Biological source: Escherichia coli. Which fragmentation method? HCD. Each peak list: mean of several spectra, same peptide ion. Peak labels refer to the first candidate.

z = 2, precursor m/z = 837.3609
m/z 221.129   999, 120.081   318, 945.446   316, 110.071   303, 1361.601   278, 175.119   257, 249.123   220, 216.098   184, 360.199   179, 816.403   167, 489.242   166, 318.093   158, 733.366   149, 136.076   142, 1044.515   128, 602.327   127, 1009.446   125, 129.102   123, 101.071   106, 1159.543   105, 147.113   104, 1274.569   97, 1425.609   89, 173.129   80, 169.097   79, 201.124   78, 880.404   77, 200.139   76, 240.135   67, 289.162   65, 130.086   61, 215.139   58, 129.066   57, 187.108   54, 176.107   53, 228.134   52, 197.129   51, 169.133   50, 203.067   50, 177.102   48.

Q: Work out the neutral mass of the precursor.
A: 1672.707 Da = 2 × (m/z − 1.00728).

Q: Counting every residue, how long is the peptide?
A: The peptide has 14 residues.

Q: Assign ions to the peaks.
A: 120.08: immonium F; 175.12: y1; 203.07: int(SD); 221.13: a2; 249.12: b2; 289.16: y2; 318.09: int(SDD); 360.20: y3; 489.24: y4; 602.33: y5; 733.37: y6; 816.40: y7-CH4SO; 880.40: y7; 945.45: y8-CH4SO; 1009.45: y8; 1044.52: y9-CH4SO; 1159.54: y10-CH4SO; 1274.57: y11-CH4SO; 1361.60: y12-CH4SO; 1425.61: y12

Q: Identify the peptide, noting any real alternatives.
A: TFSDDVEM[+15.9949]MLEANR (very likely)

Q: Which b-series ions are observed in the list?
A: b2.

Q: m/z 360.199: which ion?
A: mz=360.199; ion=y3; description=the last 3 residues (ANR), charge 1+

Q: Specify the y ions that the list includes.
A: y1, y2, y3, y4, y5, y6, y7, y8 and y12.

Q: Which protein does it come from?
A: Argininosuccinate synthase (argG, P0A6E4), residues 253 to 266.